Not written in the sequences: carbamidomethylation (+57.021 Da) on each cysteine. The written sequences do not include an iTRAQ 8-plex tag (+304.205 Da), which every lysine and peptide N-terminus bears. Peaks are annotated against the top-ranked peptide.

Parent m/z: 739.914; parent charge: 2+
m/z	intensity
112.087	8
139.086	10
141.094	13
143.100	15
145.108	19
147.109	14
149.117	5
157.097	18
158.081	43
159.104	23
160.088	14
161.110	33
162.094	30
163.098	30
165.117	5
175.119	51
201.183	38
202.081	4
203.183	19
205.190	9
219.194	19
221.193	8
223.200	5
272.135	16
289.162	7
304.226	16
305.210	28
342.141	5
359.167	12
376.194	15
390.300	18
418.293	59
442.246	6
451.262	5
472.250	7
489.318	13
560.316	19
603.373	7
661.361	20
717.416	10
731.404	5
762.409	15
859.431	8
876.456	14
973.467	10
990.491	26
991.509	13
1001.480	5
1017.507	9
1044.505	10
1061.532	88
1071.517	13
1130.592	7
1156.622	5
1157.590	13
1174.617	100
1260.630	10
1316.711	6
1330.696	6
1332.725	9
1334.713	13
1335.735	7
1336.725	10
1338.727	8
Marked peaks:
mz,ion
112.087,Imm-R-NH3
175.119,y1
272.135,y2-NH3
289.162,y2
305.210,intact tag
359.167,y3-NH3
376.194,y3
390.300,a1
418.293,b1
472.250,y4-NH3
560.316,y5
603.373,b3
661.361,y6
717.416,b4
731.404,prec-NH3^2+
762.409,y7
859.431,y8-NH3
876.456,y8
973.467,y9-NH3
990.491,y9
1044.505,y10-NH3
1061.532,y10
Possible peptides:
- IANNTTALSNR - 99%
Formula: C54[13C]7H107N20[15N]O21; Explained intensity: 41%; Bond coverage: 9 of 10; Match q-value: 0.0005; Protein: Uncharacterized protein (PHATRDRAFT_45205, B7FWU2); Neutral mass: 1477.813 Da

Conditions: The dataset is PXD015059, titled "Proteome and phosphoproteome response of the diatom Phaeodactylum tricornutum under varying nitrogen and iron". Species of origin: Phaeodactylum tricornutum. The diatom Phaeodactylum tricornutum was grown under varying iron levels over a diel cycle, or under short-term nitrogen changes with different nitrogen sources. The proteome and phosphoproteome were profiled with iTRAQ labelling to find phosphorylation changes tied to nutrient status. Experimental condition: material: cells. The sample was digested using trypsin. The experiment used LTQ Orbitrap Velos as its mass spectrometer.